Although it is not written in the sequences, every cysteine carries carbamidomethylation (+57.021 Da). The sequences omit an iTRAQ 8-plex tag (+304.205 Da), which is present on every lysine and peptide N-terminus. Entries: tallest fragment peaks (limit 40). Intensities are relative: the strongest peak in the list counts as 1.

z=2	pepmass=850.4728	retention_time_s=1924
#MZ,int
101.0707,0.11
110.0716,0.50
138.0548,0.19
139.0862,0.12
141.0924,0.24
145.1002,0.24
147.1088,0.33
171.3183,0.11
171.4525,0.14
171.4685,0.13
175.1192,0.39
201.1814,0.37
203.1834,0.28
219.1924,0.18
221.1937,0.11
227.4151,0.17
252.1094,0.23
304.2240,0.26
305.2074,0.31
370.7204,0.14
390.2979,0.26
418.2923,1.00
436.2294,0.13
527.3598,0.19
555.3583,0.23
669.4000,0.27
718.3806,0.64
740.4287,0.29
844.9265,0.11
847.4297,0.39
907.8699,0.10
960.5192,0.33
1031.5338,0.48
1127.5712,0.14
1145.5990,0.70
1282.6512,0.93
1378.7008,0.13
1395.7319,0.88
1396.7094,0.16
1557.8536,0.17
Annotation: 175.1192 y1 +R, 718.3806 y7, 847.4297 y8 +E, 960.5192 y9 +I, 1031.5338 y10 +A, 1145.5990 y11 +N, 1282.6512 y12 +H, 418.2923 b1 +L, 555.3583 b2 +H, 669.4000 b3 +N, 740.4287 b4 +A, 1127.5712 y11-18, 390.2979 a1, 527.3598 a2, 252.1094 int HN, 436.2294 int HNAI, 101.0707 Imm-Q, 110.0716 Imm-H
Sequences that fit:
#1 LHNAIEGGTQLSR: very high
Mass error: -0.6 ppm
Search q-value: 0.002

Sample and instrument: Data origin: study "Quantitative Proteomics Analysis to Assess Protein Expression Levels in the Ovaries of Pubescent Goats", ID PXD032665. Sample species: Capra hircus. Recorded for this sample: strain: Anhui white goat; material: ovary; itraq mix: prepubertal and pubertal ovaries. Proteolysis was carried out with trypsin. The peptides were measured on Q Exactive HF.